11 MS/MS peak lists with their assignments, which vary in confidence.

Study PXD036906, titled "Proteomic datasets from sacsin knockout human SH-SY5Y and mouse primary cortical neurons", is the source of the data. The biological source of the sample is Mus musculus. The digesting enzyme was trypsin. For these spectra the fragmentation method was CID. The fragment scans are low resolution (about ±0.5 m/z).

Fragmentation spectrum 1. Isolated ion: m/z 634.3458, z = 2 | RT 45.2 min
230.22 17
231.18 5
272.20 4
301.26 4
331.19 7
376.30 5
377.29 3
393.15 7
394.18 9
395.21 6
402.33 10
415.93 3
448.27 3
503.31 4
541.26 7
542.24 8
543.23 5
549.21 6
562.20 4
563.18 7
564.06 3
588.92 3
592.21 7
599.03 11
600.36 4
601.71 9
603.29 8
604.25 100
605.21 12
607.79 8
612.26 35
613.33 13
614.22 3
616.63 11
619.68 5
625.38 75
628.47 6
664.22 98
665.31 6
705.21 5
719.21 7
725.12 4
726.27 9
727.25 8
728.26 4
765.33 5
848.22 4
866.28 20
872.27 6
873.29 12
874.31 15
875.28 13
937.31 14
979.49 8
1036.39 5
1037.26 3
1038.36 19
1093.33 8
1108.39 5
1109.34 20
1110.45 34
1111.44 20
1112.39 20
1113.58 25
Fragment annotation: 503.31 -> y5; 604.25 -> y6 +T; 719.21 -> y7 +D; 937.31 -> y9 +AF; 331.19 -> b1 +(+229.16)-T; 549.21 -> b3 +AF; 664.22 -> b4 +D; 765.33 -> b5 +T; 979.49 -> b7 +TL; 1036.39 -> b8 +G; 1093.33 -> b9 +G; 402.33 -> b2 or y4; 866.28 -> y8 or b6; 625.38 -> parent-H2O^2+; 605.21 -> y6 13C; 665.31 -> b4 13C; 1037.26 -> b8 13C
Proposed peptides:
  (+229.16)-TAFDTTLGGR: 99%
Molecular formula: C52[13C]4H91N14[15N]O18
Calculated mass: 1266.6771 Da
Intensity explained: 46%
Stretches of unproven order: A2-F3, T6-L7

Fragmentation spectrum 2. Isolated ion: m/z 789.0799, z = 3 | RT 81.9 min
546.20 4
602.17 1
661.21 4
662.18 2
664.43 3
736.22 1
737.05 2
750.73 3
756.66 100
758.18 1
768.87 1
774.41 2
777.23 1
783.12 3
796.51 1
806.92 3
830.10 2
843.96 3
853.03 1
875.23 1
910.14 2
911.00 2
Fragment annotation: 546.20 -> y3 +GLK(+229.16); 661.21 -> y4 +N(+0.98); 774.41 -> y5 +I; 664.43 -> b10^2+; 783.12 -> parent-H2O^3+; 662.18 -> y4 13C
Proposed peptides:
  (+229.16)-EQDIDVSSHSYTIN(+0.98)GLK(+229.16): 80%

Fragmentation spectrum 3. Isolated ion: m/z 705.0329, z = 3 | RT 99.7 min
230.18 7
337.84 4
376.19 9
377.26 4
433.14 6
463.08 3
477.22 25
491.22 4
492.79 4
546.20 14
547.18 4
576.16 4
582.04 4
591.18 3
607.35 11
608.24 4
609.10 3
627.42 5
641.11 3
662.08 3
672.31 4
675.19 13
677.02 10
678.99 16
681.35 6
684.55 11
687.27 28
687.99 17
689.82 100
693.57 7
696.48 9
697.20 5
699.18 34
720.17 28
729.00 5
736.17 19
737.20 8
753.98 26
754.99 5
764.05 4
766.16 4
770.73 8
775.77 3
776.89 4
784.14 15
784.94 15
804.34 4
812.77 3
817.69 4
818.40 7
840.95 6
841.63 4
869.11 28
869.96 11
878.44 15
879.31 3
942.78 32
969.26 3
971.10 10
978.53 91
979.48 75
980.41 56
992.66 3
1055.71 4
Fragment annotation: 376.19 -> y1 +K(+229.16); 433.14 -> y2 +G; 546.20 -> y3 +L; 675.19 -> y4 +E; 689.82 -> y9^2+; 753.98 -> y10^2+ +E; 818.40 -> y11^2+ +E; 607.35 -> b3 +(+229.16)-FTE; 736.17 -> b4 +E; 720.17 -> b9^2+; 784.14 -> b10^2+ +E; 840.95 -> b11^2+ +L; 869.11 -> y12^2+ or b12^2+; 699.18 -> parent-H2O^3+; 547.18 -> y3 13C; 608.24 -> b3 13C; 737.20 -> b4 13C
Proposed peptides:
  (+229.16)-FTEEYQLFEELGK(+229.16) + a sodium ion in place of a proton (+21.982 Da) (site open): 90%

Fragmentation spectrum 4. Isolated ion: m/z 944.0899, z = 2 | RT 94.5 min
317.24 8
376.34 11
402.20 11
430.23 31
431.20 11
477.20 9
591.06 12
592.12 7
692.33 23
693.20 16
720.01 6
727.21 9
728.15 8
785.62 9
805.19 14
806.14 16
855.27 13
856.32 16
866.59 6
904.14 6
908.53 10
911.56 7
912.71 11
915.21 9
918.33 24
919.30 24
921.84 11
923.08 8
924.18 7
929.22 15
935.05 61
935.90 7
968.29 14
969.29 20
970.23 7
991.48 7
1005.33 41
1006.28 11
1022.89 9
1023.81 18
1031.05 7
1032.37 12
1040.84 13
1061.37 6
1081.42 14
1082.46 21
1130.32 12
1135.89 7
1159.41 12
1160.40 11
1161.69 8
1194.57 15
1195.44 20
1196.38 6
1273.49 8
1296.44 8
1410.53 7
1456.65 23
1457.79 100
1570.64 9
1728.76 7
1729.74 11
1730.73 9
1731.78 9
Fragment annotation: 477.20 -> y2 +TK(+229.16); 591.06 -> y3 +N; 692.33 -> y4 +T; 805.19 -> y5 +L; 918.33 -> y6 +L; 1159.41 -> y8 +QI; 1456.65 -> y11 +PSL; 785.62 -> y12^2+ +L; 430.23 -> b2 +(+229.16)-SL; 727.21 -> b5 +PSL; 855.27 -> b6 +Q; 968.29 -> b7 +I; 1081.42 -> b8 +L; 1194.57 -> b9 +L; 720.01 -> y11-H2O^2+; 402.20 -> a2; 431.20 -> b2 13C; 1160.40 -> y8 13C
Proposed peptides:
  (+229.16)-SLPSLQILLTNTK(+229.16) with an M+1 precursor: 90%
Molecular formula: C80[13C]8H154N18[15N]2O24
Calculated mass: 1885.1654 Da
Intensity explained: 28%
Stretches of unproven order: P3-L5, T12-K13

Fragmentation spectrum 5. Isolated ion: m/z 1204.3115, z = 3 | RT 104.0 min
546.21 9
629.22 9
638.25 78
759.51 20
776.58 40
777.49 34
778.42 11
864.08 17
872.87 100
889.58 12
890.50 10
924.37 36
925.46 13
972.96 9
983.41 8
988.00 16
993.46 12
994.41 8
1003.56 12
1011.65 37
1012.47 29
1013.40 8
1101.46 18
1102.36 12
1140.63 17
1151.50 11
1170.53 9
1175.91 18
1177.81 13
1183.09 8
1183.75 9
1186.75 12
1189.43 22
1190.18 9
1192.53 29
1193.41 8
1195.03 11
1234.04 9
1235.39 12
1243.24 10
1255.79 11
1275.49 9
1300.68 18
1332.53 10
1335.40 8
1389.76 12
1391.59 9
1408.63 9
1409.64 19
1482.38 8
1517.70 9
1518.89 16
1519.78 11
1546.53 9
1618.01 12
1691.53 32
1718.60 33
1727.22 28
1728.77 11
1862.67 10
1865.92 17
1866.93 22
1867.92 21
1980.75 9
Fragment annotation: 776.58 -> y4; 889.58 -> y5 +I; 638.25 -> y9^2+; 1389.76 -> y10 +D; 1517.70 -> y11 +Q; 872.87 -> y13^2+ +II; 1011.65 -> b8; 1865.92 -> b16; 759.51 -> y4-NH3 or y11^2+; 924.37 -> b7 or b16-H2O^2+; 1101.46 -> y17^2+ or b19-H2O^2+; 1012.47 -> b8 13C; 1866.93 -> b16 13C
Proposed peptides:
  (+229.16)-PGPTQTLSPNGENNNDIIQDNGTIIPFRK(+229.16) with an M+2 precursor: 65%
  (+229.16)-PGPTQTLSPNGENNNDIIQDN(+0.98)GTIIPFRK(+229.16) with an M+1 precursor: 15%
The 1 Da shift has two readings: isotope or deamidation.

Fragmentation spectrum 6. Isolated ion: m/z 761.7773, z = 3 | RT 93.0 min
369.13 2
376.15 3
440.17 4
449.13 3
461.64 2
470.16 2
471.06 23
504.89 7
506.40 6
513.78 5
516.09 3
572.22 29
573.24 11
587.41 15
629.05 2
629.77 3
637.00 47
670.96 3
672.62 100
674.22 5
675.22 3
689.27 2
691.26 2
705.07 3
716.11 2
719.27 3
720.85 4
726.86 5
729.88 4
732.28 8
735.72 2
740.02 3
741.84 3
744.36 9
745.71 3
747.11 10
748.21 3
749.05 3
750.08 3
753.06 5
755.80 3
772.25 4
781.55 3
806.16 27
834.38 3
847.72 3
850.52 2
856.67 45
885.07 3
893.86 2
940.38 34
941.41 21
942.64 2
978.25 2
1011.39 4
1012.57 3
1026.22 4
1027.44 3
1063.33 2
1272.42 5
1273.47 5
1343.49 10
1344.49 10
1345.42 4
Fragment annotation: 376.15 -> y1 +K(+229.16); 572.22 -> y3 +PV; 772.25 -> y5 +VT; 940.38 -> y7 +PA; 471.06 -> y7^2+; 1011.39 -> y8 +A; 516.09 -> b3 +(+229.16)-N(+0.98)GN; 587.41 -> b9^2+; 1272.42 -> b10 +V; 637.00 -> b10^2+; 1343.49 -> b11 +A; 672.62 -> b11^2+; 720.85 -> b12^2+ +P; 806.16 -> b14^2+ +AV; 856.67 -> b15^2+ +T; 747.11 -> b13-H2O^2+; 573.24 -> y3 13C; 1012.57 -> y8 13C; 1344.49 -> b11 13C
Proposed peptides:
  (+229.16)-N(+0.98)GNPLNSVFVAPAVTPVK(+229.16): 75%
  (+229.16)-NGN(+0.98)PLNSVFVAPAVTPVK(+229.16): 10%
  (+229.16)-NGNPLN(+0.98)SVFVAPAVTPVK(+229.16): 5%
Localization is not certain.

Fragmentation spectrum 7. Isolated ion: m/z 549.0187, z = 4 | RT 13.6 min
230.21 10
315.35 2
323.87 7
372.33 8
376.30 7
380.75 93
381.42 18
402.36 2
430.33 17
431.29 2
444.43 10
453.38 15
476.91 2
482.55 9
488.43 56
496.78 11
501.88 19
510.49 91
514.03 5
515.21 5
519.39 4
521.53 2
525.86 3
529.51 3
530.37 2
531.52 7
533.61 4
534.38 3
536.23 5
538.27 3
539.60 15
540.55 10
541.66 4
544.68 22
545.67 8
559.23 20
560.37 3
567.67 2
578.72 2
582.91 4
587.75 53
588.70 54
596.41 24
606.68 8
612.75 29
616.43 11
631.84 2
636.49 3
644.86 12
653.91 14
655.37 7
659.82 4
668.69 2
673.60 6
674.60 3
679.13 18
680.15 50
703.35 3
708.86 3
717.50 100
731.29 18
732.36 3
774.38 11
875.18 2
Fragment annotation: 376.30 -> y1 +K(+229.16); 380.75 -> y4^2+ +NNR; 510.49 -> y7^2+ +GSD; 596.41 -> y9^2+ +GD; 653.91 -> y10^2+ +N(+0.98); 488.43 -> y11^3+ +R; 588.70 -> y14^3+ +EGD; 430.33 -> b2 +(+229.16)-AE; 559.23 -> b3 +E; 731.29 -> b5 +GD; 444.43 -> b6^2+ +R; 501.88 -> b7^2+ +N(+0.98); 587.75 -> b9^2+ +GD; 659.82 -> b11^2+ +GS; 717.50 -> b12^2+ +D; 774.38 -> b13^2+ +N; 644.86 -> y10-H2O^2+; 616.43 -> b4 or b10^2+; 544.68 -> parent-H2O^4+; 431.29 -> b2 13C; 560.37 -> b3 13C; 732.36 -> b5 13C
Proposed peptides:
  (+229.16)-AEEGDRN(+0.98)GDGSDNNRK(+229.16): 95%
Molecular formula: C80[13C]8H143N27[15N]2O36
Calculated mass: 2192.0460 Da
Intensity explained: 67%
Stretches of unproven order: A1-E2, G4-D5, G8-D9, G10-S11, N14-R15

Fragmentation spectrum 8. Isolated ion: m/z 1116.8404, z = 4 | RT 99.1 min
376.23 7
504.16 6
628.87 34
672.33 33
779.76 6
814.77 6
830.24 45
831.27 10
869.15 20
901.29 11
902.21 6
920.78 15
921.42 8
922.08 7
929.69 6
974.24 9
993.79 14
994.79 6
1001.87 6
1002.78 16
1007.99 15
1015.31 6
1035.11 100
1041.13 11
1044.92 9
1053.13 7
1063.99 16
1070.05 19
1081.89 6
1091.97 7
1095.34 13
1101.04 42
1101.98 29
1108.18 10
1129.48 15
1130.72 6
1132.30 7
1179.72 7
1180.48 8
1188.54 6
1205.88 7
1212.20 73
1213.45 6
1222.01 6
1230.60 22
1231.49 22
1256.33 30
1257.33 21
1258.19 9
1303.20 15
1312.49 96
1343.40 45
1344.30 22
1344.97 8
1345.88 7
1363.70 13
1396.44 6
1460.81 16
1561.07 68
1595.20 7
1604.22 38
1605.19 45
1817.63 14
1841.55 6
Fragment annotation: 376.23 -> y1 +K(+229.16); 504.16 -> y3 +GA; 830.24 -> y6 +PQT; 901.29 -> y7 +A; 1015.31 -> y8 +N; 1256.33 -> y11 +PGS; 628.87 -> y11^2+; 1343.40 -> y12 +S; 672.33 -> y12^2+; 920.78 -> y17^2+; 1002.78 -> y18^2+ +Y; 1132.30 -> y21^2+ +GTT; 1188.54 -> y22^2+ +L; 779.76 -> b12^2+; 993.79 -> b16^2+; 1101.04 -> b18^2+ +TL; 1129.48 -> b19^2+ +G; 1230.60 -> b21^2+ +TT; 1312.49 -> b22^2+ +Y; 1460.81 -> b25^2+ +PAE; 1561.07 -> b27^2+ +TV; 1604.22 -> b28^2+ +S; 1817.63 -> b33^2+; 1595.20 -> b28-H2O^2+; 1044.92 -> b17^2+ or y19-NH3^2+; 1303.20 -> b22-H2O^2+ or y24^2+; 831.27 -> y6 13C; 902.21 -> y7 13C; 1257.33 -> y11 13C; 1344.30 -> y12 13C
Proposed peptides:
  (+229.16)-LPSLDLVFSSNRGELETLGTTYPAETVSPGSNAPQTGAK(+229.16) with an M+1 precursor: 90%
Molecular formula: C190[13C]8H318N48[15N]2O66
Calculated mass: 4462.3273 Da
Intensity explained: 56%
Stretches of unproven order: L1-R12, G13-E16, P23-E25, T26-V27, P29-S31, P34-T36, G37-A38

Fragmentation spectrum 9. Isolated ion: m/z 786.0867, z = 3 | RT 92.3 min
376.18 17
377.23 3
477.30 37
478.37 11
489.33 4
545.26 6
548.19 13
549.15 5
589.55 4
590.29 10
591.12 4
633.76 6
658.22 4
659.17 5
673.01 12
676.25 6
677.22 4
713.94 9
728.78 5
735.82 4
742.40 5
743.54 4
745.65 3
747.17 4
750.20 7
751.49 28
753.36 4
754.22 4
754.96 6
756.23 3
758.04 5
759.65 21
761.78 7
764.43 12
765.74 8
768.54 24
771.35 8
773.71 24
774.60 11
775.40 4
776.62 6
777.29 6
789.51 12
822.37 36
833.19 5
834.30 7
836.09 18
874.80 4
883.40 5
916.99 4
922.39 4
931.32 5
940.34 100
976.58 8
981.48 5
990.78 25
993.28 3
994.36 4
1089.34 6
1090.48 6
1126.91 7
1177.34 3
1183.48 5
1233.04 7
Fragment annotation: 376.18 -> y1 +K(+229.16); 477.30 -> y2 +T; 633.76 -> y8^2+; 976.58 -> b6; 545.26 -> b7^2+ +L; 883.40 -> b12^2+; 940.34 -> b13^2+ +I; 990.78 -> b14^2+ +T; 673.01 -> b9-H2O^2+; 590.29 -> y3 or y7^2+; 377.23 -> y1 13C; 478.37 -> y2 13C
Proposed peptides:
  (+229.16)-NLEYLNLSWC(+57.02)DQITK(+229.16) with an M+1 precursor: 90%
Molecular formula: C100[13C]8H169N23[15N]2O31S
Calculated mass: 2354.2346 Da
Intensity explained: 37%
Stretches of unproven order: N1-N6, S8-Q12

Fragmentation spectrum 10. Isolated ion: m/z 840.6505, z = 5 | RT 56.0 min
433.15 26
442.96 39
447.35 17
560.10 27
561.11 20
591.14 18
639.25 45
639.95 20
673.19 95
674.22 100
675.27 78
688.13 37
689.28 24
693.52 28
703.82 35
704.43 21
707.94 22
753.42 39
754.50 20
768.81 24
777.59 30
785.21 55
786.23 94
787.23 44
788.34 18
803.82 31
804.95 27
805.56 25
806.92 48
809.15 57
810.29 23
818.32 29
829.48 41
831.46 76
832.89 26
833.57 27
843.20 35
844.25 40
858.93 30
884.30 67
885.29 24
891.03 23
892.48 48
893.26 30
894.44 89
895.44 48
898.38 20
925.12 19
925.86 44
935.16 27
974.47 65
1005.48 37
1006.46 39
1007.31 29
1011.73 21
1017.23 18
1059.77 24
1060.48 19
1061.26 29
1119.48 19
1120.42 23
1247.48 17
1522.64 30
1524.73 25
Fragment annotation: 884.30 -> y7; 442.96 -> y7^2+; 753.42 -> y13^2+; 891.03 -> y16^2+ +SST; 693.52 -> y19^3+ +PLS; 1061.26 -> b15^2+; 806.92 -> b18^3+ +PLS; 885.29 -> y7 13C
Proposed peptides:
  (+229.16)-ASDK(+229.16)YEALREEVSPSPLSSSTVEGAQHPPAAATK(+229.16) with an M+1 precursor: 80%

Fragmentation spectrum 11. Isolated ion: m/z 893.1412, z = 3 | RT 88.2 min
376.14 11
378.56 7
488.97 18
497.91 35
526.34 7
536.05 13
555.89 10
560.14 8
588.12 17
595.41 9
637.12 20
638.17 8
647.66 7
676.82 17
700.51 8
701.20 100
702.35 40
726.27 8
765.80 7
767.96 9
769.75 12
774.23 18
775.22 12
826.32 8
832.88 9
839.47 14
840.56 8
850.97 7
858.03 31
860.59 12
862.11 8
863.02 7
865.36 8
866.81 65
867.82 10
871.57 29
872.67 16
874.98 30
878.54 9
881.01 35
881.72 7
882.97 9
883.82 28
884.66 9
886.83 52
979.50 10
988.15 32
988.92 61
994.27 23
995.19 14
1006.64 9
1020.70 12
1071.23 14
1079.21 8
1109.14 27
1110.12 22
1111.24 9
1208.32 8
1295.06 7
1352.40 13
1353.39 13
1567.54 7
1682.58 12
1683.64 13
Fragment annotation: 376.14 -> y1 +K(+229.16); 536.05 -> y2 +C(+57.02); 637.12 -> y3 +T; 774.23 -> y4 +H; 994.27 -> y6 +GY; 1208.32 -> y8 +VN(+0.98); 1352.40 -> y10 +GS; 676.82 -> y10^2+; 726.27 -> y11^2+ +V; 769.75 -> y12^2+ +S; 1682.58 -> y14 +GS; 988.92 -> y17^2+ +PPV; 588.12 -> b4; 701.20 -> b5 +L; 526.34 -> b9^2+; 1567.54 -> b15; 1020.70 -> b19^2+; 1071.23 -> b20^2+ +T; 979.50 -> y17-H2O^2+; 560.14 -> a4; 497.91 -> y6^2+ or b8^2+; 832.88 -> b16-H2O^2+ or y14-H2O^2+; 886.83 -> parent-H2O^3+; 638.17 -> y3 13C; 702.35 -> b5 13C; 995.19 -> y6 13C; 1353.39 -> y10 13C; 1683.64 -> y14 13C
Proposed peptides:
  (+229.16)-TGSILPPVGSSVGSVN(+0.98)GYHTC(+57.02)K(+229.16) with an M+1 precursor: 90%
Molecular formula: C111[13C]8H192N28[15N]2O37S
Calculated mass: 2675.3994 Da
Intensity explained: 51%
Stretches of unproven order: T1-I4, P6-V8, G13-S14, G17-Y18